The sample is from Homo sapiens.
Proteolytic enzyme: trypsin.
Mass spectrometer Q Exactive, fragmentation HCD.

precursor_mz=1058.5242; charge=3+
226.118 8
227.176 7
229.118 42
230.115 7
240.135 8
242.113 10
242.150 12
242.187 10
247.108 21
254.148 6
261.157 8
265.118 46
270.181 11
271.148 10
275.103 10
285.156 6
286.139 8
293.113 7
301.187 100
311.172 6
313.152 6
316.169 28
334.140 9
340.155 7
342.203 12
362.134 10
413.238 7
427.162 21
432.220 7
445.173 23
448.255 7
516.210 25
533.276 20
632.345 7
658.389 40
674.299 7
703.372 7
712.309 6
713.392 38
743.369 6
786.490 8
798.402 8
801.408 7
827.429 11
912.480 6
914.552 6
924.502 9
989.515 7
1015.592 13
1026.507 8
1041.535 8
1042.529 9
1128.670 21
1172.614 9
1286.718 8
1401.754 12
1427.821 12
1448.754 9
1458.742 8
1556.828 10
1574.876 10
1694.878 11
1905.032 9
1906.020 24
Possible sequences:
* EYSTAVDMWSVGC[Carbamidomethyl]IFGELLTQKPLFPGK (probable)
Intensity explained: 38%
Cleavages seen: 12 of 27
Source protein: Cyclin-dependent kinase 11B (CDK11B, P21127)
Residues: 614-641
Order not fixed by the main ion series: E1-Y2, S3-V11, C13-I14, G16-L18, P23-L24, P26-K28
Peak assignments: y(3) at 301.187, a(2) at 265.118, y(6) at 658.389, y(10) at 1128.670, y(9) at 1015.592, y(13) at 1427.821, y(14) at 1574.876, b(3)-H2O at 362.134, b(2)-H2O at 275.103, y(17) at 1905.032, y(16)^2 at 924.502, internal FGE at 334.140, y(7) at 786.490, internal AVD at 286.139, y(4) at 448.255, b(2) at 293.113, internal GELL at 413.238, y(8) at 914.552